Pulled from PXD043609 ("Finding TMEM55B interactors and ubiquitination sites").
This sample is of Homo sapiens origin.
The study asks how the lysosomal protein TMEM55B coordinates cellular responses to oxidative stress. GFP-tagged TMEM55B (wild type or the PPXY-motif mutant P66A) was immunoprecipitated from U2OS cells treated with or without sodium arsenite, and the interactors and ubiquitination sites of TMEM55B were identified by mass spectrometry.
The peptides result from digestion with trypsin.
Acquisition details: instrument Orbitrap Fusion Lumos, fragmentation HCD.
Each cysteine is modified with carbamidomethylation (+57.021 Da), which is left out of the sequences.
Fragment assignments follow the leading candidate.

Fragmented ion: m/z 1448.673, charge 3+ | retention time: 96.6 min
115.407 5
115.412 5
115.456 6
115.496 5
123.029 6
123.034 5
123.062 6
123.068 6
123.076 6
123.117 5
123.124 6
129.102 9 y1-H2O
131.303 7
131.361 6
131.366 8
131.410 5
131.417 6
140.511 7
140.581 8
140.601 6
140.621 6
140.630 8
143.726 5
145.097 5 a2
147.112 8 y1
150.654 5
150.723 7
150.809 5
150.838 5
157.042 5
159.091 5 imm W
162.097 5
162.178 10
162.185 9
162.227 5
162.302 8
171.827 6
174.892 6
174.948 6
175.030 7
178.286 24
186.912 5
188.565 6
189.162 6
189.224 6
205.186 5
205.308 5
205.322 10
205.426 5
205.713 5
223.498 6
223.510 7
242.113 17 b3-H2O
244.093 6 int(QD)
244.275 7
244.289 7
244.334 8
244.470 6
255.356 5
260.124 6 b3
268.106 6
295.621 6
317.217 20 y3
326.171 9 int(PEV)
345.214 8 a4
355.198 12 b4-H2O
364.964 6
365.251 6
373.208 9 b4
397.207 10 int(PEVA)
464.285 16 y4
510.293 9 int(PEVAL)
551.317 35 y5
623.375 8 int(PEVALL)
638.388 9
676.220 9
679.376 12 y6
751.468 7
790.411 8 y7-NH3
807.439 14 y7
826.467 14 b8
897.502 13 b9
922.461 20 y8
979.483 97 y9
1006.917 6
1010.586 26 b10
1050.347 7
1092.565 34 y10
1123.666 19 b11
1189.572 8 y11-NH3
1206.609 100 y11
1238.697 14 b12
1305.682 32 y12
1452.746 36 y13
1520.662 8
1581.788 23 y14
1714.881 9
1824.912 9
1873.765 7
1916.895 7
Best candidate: TASIKPEVALLDTQDMENMSDDDGWEFVNLGDQQSFGIK
ID confidence: 99%
Mods: none
Formula: C187H287N47O68S2
Matched intensity: 60%
Cleavages seen: 20 of 38
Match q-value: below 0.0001
Source protein: Importin-5 (IPO5, O00410)
Position in protein: 633-671
Precursor neutral mass: 4342.997 Da
Order not fixed by the main ion series: T1-S3, K5-V8, T13-W25, G37-I38